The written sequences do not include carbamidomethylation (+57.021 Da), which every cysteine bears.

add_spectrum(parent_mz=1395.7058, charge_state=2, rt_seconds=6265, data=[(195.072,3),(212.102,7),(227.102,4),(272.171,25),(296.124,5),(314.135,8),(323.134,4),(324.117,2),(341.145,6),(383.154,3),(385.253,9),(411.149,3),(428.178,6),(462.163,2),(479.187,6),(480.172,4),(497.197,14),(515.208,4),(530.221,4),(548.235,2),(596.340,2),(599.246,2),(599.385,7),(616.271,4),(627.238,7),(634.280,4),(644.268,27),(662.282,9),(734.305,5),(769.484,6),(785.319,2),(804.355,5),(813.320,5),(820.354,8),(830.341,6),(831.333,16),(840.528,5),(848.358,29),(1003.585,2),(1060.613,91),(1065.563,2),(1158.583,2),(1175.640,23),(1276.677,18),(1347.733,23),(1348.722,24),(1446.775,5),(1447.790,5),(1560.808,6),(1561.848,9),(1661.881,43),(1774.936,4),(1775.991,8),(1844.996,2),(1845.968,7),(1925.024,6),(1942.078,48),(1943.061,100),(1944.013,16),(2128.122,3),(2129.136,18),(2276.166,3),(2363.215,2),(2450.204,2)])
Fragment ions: 272.171 is y2 | 385.253 is y3 | 599.385 is y5 | 769.484 is y7 | 840.528 is y8 | 1003.585 is y9 | 1060.613 is y10 | 1175.640 is y11 | 1276.677 is y12 | 1347.733 is y13 | 1446.775 is y14 | 1560.808 is y15 | 1661.881 is y16 | 1774.936 is y17 | 1943.061 is y19 | 2129.136 is y20 | 2276.166 is y21 | 2363.215 is y22 | 212.102 is b2 | 341.145 is b3 | 428.178 is b4 | 515.208 is b5 | 662.282 is b6 | 848.358 is b7 | 1925.024 is y19-H2O | 323.134 is b3-H2O | 324.117 is b3-NH3 | 411.149 is b4-NH3 | 497.197 is b5-H2O | 644.268 is b6-H2O | 830.341 is b7-H2O | 831.333 is b7-NH3 | 634.280 is a6 | 227.102 is internal-PE | 296.124 is internal-PES-H2O | 314.135 is internal-PES | 548.235 is internal-PESSF | 596.340 is internal-PAITNV | 1447.790 is y14 iso1
Potential peptides:
#1 NPESSFWPAITNVATN[Deamidated]GYAGLTIIPR	almost certain
Modifications: deamidation on N16 | Monoisotopic mass: 2789.4024 Da | Intensity explained: 75% | Backbone bonds with an ion: 20 of 25 | Source protein: Extracellular serine-rich protein (SMACR_08770, A0A8S8ZLK9) | Location: 473-498 | Taxon: Sordaria macrospora

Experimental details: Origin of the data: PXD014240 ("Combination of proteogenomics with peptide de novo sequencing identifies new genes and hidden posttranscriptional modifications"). The sample comes from Sordaria macrospora. Recorded for this sample: strain: R19027 (wild type); genotype: wild type; genome: PRJNA391581; material: mycelium; time: 7 days; medium: BMM liquid medium; method: trypsin digestion, pH 8. The proteins had been digested by trypsin.